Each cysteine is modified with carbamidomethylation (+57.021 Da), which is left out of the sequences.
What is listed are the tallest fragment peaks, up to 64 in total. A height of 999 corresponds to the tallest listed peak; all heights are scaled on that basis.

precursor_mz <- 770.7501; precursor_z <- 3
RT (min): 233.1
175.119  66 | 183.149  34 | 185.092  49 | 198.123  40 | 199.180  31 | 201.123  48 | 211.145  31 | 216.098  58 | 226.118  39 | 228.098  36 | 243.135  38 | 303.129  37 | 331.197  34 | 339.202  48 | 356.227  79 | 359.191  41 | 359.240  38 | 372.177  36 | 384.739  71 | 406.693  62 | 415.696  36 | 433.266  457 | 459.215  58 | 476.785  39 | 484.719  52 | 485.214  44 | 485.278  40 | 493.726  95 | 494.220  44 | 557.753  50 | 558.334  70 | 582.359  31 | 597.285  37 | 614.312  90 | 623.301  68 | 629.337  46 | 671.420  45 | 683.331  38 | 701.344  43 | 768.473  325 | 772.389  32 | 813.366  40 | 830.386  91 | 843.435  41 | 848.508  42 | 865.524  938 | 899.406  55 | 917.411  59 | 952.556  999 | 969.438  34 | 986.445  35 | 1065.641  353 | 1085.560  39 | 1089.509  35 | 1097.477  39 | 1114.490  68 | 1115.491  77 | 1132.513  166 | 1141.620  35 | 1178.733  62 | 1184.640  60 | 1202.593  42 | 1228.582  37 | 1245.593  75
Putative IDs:
* [Carbamyl]-KALEESESSQLISPPLAQAIR - very high
Molecular formula: C99H168N28O35 | Theoretical neutral mass: 2309.2227 Da | Bond coverage: 15 of 20 | Protein: Lamina-associated polypeptide 2, isoform alpha (TMPO, P42166) | Position in protein: 358-378 | Order not fixed by the main ion series: K1-L3, S9-Q10, A17-Q18, A19-I20
Ions assigned: 175.119 y1, 183.149 internal PL-28, 185.092 internal SP, 201.123 internal IS, 211.145 internal PL, 216.098 internal SQ, 226.118 b2-17, 243.135 b4^2, 303.129 internal SSQ, 339.202 b3-17, 356.227 b3, 359.240 y3, 372.177 internal LEE, 384.739 y7^2, 406.693 b7-18^2, 415.696 b7^2, 433.266 y8^2, 459.215 b8^2, 476.785 y9^2, 485.278 b4, 493.726 b9-18^2, 494.220 b9-17^2, 557.753 b10-18^2, 558.334 y5, 597.285 b5-17, 614.312 b5, 623.301 b11^2, 671.420 y6, 683.331 b6-18, 701.344 b6, 768.473 y7, 813.366 b7-17, 830.386 b7, 848.508 y8-17, 865.524 y8, 899.406 b8-18, 917.411 b8, 952.556 y9, 986.445 b9-18, 1065.641 y10, 1114.490 b10-18, 1115.491 b10-17, 1132.513 b10, 1178.733 y11, 1228.582 b11-17, 1245.593 b11

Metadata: The specimen is from Homo sapiens. The sample: strain: LoVo. Protein digestion was performed with trypsin. Fragmentation = HCD.